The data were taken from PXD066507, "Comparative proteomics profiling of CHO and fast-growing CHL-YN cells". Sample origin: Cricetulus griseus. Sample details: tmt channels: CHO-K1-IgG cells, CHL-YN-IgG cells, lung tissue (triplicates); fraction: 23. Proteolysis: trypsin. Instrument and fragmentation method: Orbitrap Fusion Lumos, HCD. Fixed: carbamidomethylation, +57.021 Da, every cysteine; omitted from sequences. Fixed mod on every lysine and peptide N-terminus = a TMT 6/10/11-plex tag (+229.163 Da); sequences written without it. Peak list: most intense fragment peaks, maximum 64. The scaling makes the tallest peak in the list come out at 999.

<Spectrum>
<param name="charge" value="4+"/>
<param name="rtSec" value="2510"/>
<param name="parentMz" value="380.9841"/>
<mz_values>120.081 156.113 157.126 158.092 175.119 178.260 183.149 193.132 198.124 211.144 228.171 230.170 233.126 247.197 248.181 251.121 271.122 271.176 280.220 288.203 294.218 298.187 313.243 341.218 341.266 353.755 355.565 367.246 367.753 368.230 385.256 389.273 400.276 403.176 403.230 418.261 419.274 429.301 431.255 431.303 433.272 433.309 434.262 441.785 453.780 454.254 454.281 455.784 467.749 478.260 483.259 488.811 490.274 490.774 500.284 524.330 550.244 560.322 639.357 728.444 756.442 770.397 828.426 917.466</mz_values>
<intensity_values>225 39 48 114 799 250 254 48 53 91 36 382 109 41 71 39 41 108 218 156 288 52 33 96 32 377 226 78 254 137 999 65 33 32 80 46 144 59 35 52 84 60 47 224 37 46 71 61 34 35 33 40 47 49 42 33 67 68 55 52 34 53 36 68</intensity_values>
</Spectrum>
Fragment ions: 385.26 y3, 175.12 y1, 230.17 whole tag, 294.22 b1 2+, 367.75 b2 2+, 183.15 int PI-CO, 120.08 imm(F), 288.20 y2, 368.23 y3-NH3, 158.09 y1-NH3, 271.18 y2-NH3, 341.22 b4 3+, 211.14 int PI, 433.27 b3 2+, 367.25 y3-H2O, 560.32 b5-NH3 2+, 917.47 y7-NH3, 550.24 int FMRD, 639.36 y5-NH3, 770.40 y6-NH3, 193.13 y3 2+, 500.28 y4, 467.75 y7 2+, 483.26 y4-NH3, 403.18 int MRD
Rank 1: KFMRDPIR [almost certain, 99%]
Modifications: only the fixed ones | Elemental formula: C63[13C]8H119N17[15N]2O15S | Precursor error: +0.7 ppm | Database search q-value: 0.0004